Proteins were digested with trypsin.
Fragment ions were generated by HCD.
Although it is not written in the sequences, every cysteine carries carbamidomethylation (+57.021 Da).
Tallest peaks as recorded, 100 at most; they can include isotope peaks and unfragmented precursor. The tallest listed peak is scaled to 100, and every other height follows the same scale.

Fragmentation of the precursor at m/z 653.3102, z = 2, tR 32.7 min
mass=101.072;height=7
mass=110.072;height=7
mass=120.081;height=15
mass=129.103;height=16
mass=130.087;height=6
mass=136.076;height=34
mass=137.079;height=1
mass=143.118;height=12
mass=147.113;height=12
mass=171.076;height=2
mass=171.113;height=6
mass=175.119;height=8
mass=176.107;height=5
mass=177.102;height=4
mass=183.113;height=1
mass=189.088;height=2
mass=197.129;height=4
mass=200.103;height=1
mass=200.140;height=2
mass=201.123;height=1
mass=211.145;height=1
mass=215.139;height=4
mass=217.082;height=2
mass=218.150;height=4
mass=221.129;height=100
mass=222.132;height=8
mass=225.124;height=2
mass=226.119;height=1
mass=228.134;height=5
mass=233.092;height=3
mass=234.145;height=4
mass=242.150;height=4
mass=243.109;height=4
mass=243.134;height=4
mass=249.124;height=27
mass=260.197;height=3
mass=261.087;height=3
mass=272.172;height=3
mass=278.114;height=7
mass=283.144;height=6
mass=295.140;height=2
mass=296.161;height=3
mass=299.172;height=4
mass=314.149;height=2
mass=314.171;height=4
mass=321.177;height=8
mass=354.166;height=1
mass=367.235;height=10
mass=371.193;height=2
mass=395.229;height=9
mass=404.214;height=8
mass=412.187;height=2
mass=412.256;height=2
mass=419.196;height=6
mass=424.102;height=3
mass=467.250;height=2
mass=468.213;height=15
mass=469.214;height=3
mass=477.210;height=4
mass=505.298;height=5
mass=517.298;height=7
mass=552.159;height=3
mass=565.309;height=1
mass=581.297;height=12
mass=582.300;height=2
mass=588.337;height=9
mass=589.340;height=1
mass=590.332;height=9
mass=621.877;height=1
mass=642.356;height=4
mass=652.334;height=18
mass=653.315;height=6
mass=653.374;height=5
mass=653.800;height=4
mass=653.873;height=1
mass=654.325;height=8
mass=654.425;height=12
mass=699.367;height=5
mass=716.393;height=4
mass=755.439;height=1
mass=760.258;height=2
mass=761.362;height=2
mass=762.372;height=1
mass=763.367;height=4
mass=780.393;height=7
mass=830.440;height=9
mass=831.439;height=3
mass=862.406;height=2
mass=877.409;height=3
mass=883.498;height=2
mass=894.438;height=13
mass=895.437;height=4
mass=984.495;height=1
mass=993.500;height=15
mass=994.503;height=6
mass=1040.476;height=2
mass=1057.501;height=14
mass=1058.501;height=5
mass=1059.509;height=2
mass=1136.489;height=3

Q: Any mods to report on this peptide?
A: Yes. To report: oxidation on M8.

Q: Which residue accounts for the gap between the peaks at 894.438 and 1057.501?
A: The separation is 163.063, consistent with tyrosine (Y) at residue mass 163.063.

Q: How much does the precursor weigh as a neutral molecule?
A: Evaluating 2 × (m/z − 1.00728) gives 1304.606 Da.

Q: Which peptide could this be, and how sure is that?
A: TFYNQAIM[+15.9949]SSK - 0.99

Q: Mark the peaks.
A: 221.13 a2; 136.08 imm(Y); 249.12 b2; 129.10 y1-H2O; 120.08 imm(F); 993.50 y9-CH4SO; 468.21 y4; 1057.50 y9; 894.44 y8; 581.30 y5; 147.11 y1; 830.44 y8-CH4SO; 588.34 y6-CH4SO; 321.18 y3; 222.13 a2 iso1; 404.21 y4-CH4SO; 780.39 y7; 278.11 internal YN; 101.07 imm(Q); 517.30 y5-CH4SO; 994.50 y9-CH4SO iso1; 130.09 y1-NH3; 419.20 internal AIM[+15.9949]S; 653.32 parent++; 1058.50 y9 iso1; 895.44 y8 iso1; 243.11 internal NQ; 234.15 y2; 716.39 y7-CH4SO; 477.21 internal YNQA; 763.37 y7-NH3; 831.44 y8-CH4SO iso1; 877.41 y8-NH3; 469.21 y4 iso1; 314.15 internal NQA; 1040.48 y9-NH3; 1059.51 y9 iso2; 582.30 y5 iso1; 412.19 b3; 200.10 internal QA; 137.08 imm(Y) iso1; 589.34 y6-CH4SO iso1

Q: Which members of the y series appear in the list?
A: y1, y2, y3, y4, y5, y7, y8 and y9.

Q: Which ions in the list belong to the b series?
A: b2 and b3.

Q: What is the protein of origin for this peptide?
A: Methylcrotonoyl-CoA carboxylase beta chain, mitochondrial (MCCC2, Q9HCC0, Homo sapiens), residues 194 to 204.